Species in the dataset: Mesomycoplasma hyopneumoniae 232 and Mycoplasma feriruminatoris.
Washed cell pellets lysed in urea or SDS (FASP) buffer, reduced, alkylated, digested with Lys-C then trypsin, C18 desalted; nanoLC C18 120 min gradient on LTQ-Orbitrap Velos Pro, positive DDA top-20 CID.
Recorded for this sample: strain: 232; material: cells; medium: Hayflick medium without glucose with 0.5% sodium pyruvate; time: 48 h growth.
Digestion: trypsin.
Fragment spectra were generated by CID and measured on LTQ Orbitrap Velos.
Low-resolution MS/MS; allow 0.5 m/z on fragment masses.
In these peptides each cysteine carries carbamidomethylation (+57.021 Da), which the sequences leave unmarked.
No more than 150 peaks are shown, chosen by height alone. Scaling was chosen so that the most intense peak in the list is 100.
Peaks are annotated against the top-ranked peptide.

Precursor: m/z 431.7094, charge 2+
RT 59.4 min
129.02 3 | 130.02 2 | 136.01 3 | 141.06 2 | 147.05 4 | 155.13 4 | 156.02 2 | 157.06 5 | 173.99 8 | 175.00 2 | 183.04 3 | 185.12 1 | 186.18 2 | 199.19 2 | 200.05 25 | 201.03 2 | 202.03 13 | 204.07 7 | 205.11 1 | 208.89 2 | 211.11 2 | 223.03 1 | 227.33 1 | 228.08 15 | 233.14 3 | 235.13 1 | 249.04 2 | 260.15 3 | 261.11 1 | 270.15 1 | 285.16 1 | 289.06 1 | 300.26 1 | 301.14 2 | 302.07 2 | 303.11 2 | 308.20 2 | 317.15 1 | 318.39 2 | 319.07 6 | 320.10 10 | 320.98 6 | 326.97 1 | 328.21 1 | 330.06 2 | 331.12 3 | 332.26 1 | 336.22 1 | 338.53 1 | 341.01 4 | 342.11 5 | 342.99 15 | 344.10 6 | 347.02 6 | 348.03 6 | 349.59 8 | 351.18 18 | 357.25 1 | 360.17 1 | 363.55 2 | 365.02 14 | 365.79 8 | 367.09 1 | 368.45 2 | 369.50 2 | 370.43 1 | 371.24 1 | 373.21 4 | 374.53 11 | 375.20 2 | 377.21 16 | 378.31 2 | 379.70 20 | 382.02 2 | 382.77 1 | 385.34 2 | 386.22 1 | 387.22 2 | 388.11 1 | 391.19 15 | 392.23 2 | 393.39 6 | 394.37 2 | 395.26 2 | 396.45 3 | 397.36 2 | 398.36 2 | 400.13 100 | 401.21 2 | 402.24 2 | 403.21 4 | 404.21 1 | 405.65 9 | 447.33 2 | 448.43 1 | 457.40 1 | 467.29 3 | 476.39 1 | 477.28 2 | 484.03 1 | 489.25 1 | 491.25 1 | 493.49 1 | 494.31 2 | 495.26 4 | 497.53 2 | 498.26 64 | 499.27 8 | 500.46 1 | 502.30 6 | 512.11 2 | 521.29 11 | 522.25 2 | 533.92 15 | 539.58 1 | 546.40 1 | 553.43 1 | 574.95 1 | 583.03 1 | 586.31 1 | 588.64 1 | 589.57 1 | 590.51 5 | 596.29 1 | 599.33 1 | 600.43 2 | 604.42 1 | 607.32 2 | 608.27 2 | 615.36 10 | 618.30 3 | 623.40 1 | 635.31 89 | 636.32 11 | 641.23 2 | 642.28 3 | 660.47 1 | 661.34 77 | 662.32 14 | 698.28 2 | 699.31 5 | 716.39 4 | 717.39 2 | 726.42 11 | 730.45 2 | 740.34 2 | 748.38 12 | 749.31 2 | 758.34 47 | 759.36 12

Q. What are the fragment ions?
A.
  147.05 y1 +K
  204.07 y2 +G
  351.18 y3 +F
  498.26 y4 +F
  661.34 y5 +Y
  748.38 y6 +S
  202.03 b2 +NS
  365.02 b3 +Y
  512.11 b4 +F
  716.39 b6 +FG
  348.03 b3-NH3
  495.26 b4-NH3
  641.23 b5-H2O
  642.28 b5-NH3
  698.28 b6-H2O
  699.31 b6-NH3
  173.99 a2
  136.01 immonium Y
  499.27 y4 isotope
  662.32 y5 isotope
  749.31 y6 isotope

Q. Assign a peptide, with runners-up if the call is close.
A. NSYFFGK
Conf.: very strong

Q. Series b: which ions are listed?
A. b2, b3, b4 and b6.